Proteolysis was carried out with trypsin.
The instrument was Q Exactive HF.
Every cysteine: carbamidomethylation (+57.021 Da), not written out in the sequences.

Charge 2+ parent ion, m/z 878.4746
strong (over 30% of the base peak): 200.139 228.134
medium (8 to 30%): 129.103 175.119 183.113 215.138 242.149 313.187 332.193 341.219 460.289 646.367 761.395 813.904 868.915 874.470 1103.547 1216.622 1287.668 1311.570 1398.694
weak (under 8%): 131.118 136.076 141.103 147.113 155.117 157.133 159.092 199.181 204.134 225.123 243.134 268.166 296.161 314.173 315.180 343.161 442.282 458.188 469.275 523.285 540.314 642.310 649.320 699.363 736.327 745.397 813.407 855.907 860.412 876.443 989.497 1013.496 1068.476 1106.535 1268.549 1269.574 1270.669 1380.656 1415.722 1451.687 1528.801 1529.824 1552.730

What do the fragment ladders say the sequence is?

The precursor m/z of 878.4746 at charge 2+ translates to a neutral mass of 1754.935 Da.

y series read C-terminus first; origin at water plus a proton (19.018):
y1 147.113: +128.095 = K
y2 204.134: +57.021 = G
y? 332.193: +128.059 = a gap that fits Q, or A + G (order open)
y? 460.289: +128.096 = K
y? 646.367: +186.078 = W
y? 761.395: +115.028 = D
y? 874.470: +113.075 = L/I
y? 989.497: +115.027 = D
y? 1103.547: +114.050 = N
y? 1216.622: +113.075 = L/I
y? 1287.668: +71.046 = A
y? 1415.722: +128.054 = Q
y? 1528.801: +113.079 = L/I
From the last y ion to the whole peptide (MH+): 227.14 = a gap that fits A + R, or L/I + N, or Q + V (order open)

b ions, from the N-terminus, starting at a proton (1.007):
b2 228.134: +227.127 = a gap that fits A + R, or L/I + N, or Q + V (order open)
b3 341.219: +113.085 = L/I
b4 469.275: +128.056 = Q
b5 540.314: +71.039 = A

From these steps alone: [227.127 Da]LQALNDLDWK[128.059 Da]GK. Read L as L or I.

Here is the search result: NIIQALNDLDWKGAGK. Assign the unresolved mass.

NI accounts for the 227.127 gap (calc. 227.127).
GA accounts for the 128.059 gap (calc. 128.059).
Its calculated mass is 1754.932 Da, and the precursor gives 1754.935.

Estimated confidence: almost certain
Fragment assignments:
200.139 a(2)
228.134 b(2)
646.367 y(6)
332.193 y(4)
341.219 b(3)
1287.668 y(12)
460.289 y(5)
242.149 int IQ
1216.622 y(11)
1103.547 y(10)
129.103 y(1)-18
874.470 y(8)
313.187 int IQA
1398.694 y(13)-17
761.395 y(7)
540.314 b(5)
458.188 int NDLD
1415.722 y(13)
989.497 y(9)
315.180 int WK
204.134 y(2)
147.113 y(1)
159.092 imm. W
1528.801 y(14)
523.285 b(5)-17
469.275 b(4)
343.161 int LND
699.363 y(13)-18^2